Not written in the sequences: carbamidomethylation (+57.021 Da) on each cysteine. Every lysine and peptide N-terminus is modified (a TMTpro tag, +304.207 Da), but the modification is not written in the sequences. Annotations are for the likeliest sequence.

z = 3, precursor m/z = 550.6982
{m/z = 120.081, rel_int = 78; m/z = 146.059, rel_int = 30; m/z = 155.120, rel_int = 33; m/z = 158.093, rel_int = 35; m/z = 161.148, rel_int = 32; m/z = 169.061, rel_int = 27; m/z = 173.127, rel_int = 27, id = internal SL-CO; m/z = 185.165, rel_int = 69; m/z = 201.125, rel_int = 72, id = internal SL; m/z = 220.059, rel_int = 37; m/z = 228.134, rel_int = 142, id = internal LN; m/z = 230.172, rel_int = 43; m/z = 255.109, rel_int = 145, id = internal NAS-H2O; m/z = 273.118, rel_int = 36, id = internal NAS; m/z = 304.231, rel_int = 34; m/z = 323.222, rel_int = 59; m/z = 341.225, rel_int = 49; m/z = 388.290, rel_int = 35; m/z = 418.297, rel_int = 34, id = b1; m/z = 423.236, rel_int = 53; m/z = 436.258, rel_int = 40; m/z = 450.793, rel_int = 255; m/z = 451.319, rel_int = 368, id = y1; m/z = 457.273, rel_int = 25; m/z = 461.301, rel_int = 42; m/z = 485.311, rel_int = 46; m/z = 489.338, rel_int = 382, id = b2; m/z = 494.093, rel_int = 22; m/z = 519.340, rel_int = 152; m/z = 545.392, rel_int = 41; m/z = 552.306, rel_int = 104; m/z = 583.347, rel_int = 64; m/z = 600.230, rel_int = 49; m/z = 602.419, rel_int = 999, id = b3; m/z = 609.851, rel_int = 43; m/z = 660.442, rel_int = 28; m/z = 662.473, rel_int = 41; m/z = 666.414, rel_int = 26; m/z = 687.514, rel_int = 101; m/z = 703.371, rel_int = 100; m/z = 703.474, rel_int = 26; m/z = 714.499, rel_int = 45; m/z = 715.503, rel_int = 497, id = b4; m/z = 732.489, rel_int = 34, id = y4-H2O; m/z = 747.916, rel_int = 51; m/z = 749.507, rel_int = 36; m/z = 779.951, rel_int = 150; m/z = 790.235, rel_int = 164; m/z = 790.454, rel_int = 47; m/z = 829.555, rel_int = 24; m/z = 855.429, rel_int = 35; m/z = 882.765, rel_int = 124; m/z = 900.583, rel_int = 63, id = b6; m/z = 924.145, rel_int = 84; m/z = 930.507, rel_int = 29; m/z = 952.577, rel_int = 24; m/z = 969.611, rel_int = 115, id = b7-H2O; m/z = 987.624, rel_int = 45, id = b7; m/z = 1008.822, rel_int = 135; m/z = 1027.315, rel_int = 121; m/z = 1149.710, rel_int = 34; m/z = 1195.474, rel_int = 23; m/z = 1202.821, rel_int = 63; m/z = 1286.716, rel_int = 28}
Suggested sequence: LALLNASLVK
Conf.: firm
Mods: only the fixed ones
Matched intensity: 49%
Cleavages seen: 7 of 9
Protein's organism: Homo sapiens
Residues whose order the peaks leave open: N5-A6, L8-V9

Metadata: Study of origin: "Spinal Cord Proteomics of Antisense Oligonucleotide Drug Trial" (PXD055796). The specimen is from Homo sapiens. The sample: run type: fraction series; material: spinal cord tissue; extract: high-pH reversed-phase peptide fraction; fraction: 54. The digest was prepared with trypsin. Instrument = Orbitrap Astral; fragmentation = HCD.